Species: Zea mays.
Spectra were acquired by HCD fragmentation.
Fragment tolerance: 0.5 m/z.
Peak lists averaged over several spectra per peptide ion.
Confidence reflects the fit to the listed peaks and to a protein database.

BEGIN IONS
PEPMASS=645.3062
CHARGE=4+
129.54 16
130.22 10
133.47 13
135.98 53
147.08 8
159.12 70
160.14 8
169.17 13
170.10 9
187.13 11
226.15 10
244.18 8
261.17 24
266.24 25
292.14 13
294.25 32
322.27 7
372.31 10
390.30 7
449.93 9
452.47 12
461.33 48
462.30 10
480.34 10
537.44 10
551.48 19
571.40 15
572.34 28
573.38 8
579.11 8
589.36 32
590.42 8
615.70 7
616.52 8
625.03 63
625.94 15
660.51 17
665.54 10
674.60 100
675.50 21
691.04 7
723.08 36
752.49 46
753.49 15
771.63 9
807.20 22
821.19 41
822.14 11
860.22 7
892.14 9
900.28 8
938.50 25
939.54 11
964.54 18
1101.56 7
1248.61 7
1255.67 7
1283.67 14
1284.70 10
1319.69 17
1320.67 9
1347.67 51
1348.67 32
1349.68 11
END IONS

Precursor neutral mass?
M = (m/z − 1.00728) × 4 = 2577.196 Da.

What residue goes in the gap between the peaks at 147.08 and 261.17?
Gap of 114.09 observed, consistent with residue mass 114.04 for asparagine (N).

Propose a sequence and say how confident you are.
STDFLREDHM(ox)VPPVWYQAENK
How sure: confident

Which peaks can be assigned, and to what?
| m/z | ion |
|---|---|
| 674.60 | b11(2+) |
| 159.12 | imm. W |
| 625.03 | b10(2+) |
| 135.98 | imm. Y |
| 1347.67 | b11 |
| 461.33 | y4 |
| 752.49 | y6 |
| 821.19 | b14(2+) |
| 723.08 | b12(2+) |
| 1348.67 | b11 M+1 |
| 589.36 | y5 |
| 572.34 | y5-NH3 |
| 938.50 | y7 |
| 261.17 | y2 |
| 551.48 | b9(2+) |
| 964.54 | b8 |
| 571.40 | y5-H2O or y14-H2O(3+) |
| 753.49 | y6 M+1 |
| 939.54 | y7 M+1 |
| 226.15 | b4(2+) |
| 462.30 | y4 M+1 |
| 665.54 | b11-H2O(2+) |
| 372.31 | y3-H2O |
| 130.22 | y1-NH3 |
| 771.63 | b13(2+) |
| 147.08 | y1 |
| 244.18 | y2-NH3 |
| 590.42 | y5 M+1 |
| 573.38 | y5-NH3 M+1 |
| 1101.56 | b9 |
| 1248.61 | b10 |
| 390.30 | y3 |
| 615.70 | b10-H2O(2+) |

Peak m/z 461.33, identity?
The annotation at m/z 461.33 is y4, which stands for the last 4 residues (AENK), charge 1+.

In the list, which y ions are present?
y1, y2, y3, y4, y5, y6 and y7.

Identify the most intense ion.
What appears at m/z 674.60 is b11(2+), namely the first 11 residues (STDFLREDHMV), charge 2+.